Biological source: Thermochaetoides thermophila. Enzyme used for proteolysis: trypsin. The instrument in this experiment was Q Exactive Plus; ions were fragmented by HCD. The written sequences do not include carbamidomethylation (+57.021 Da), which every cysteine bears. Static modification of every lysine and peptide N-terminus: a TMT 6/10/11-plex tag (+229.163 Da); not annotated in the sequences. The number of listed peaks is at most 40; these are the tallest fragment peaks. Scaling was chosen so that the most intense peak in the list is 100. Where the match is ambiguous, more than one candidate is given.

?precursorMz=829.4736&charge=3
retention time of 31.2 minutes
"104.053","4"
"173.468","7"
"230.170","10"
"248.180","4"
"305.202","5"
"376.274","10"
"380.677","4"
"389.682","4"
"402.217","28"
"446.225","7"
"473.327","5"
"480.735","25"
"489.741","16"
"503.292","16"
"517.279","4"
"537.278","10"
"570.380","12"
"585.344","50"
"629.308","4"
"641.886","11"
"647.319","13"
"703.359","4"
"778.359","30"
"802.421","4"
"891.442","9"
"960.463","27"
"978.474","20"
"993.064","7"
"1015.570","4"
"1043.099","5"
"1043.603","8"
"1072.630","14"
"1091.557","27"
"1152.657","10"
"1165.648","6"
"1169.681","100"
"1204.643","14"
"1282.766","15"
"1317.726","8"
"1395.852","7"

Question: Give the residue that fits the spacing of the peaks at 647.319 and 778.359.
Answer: A residue mass of 131.040, that of methionine (M), matches the observed gap of 131.040.

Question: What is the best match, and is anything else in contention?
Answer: GN[Deamidated]GTSMISLIIPPKDQISR (prob. 0.98)

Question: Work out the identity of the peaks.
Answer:
y8	1169.681
y8++	585.344
b6	778.359
b2	402.217
b8-H2O	960.463
b9	1091.557
b8	978.474
y4	503.292
y9	1282.766
b10	1204.643
y7	1072.630
b5	647.319
y9++	641.886
y8-NH3	1152.657
cleaved tag	230.170
b7	891.442
y17++ isotope	1043.603
b11	1317.726
y10	1395.852
y17++	1043.099
b5-H2O	629.308
immonium M	104.053

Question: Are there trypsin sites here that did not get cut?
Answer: missed=1; after K14.

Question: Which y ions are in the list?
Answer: y4, y7, y8, y9, y10 and y17.

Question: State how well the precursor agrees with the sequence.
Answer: The computed m/z is 829.4733; the error is therefore +0.4 ppm.